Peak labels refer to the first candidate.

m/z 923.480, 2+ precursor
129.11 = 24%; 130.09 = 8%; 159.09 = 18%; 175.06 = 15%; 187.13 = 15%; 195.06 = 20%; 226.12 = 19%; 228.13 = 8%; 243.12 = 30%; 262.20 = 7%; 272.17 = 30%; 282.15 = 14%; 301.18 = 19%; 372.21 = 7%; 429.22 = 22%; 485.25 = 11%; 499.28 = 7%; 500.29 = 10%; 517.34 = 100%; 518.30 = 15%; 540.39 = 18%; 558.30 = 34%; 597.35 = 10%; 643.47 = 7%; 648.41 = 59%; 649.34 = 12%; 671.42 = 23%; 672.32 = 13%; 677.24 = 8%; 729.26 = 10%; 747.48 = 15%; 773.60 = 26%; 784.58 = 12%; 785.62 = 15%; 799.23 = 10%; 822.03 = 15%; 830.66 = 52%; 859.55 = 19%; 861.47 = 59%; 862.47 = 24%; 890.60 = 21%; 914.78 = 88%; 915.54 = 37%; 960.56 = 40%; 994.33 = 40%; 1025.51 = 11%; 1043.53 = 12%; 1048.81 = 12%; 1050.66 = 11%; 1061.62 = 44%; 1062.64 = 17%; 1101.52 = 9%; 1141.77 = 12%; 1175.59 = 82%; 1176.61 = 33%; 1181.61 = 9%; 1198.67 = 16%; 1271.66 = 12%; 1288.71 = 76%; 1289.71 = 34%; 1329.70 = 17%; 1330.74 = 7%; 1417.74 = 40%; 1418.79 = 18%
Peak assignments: 175.06 is y1 | 262.20 is y2 | 517.34 is y5 | 648.41 is y6 | 747.48 is y7 | 861.47 is y8 | 960.56 is y9 | 1061.62 is y10 | 1175.59 is y11 | 1288.71 is y12 | 1417.74 is y13 | 773.60 is y14++ | 830.66 is y15++ | 187.13 is b2 | 301.18 is b3 | 429.22 is b4 | 558.30 is b5 | 671.42 is b6 | 785.62 is b7 | 1198.67 is b11 | 1329.70 is b12 | 499.28 is y5-H2O | 500.29 is y5-NH3 | 1043.53 is y10-H2O | 1271.66 is y12-NH3 | 540.39 is b5-H2O | 1181.61 is b11-NH3 | 159.09 is a2 | 643.47 is a6 | 914.78 is precursor-H2O++ | 518.30 is y5 iso1 | 649.34 is y6 iso1 | 672.32 is b6 iso1 | 862.47 is y8 iso1 | 1062.64 is y10 iso1 | 1176.61 is y11 iso1 | 1289.71 is y12 iso1 | 1330.74 is b12 iso1 | 1418.79 is y13 iso1
Call: SVNKELNTVNVMPSASR
Confidence: confident, 99%
Other possibilities: nothing close
PTMs: none | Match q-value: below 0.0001

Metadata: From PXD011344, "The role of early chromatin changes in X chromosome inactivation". This sample is of Mus musculus origin. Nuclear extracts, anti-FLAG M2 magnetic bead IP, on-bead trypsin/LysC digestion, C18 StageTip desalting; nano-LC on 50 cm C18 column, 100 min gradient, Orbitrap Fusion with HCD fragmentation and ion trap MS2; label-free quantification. Sample details: strain: TX1072 female embryonic stem cell line or derived clone; material: embryonic stem cell nuclear extract; extract: anti-FLAG immunoprecipitation, on-bead digest. The digesting enzyme was trypsin. The instrument was Orbitrap Fusion, and the fragmentation method was HCD. MS2 resolution: low (0.5 m/z tolerance).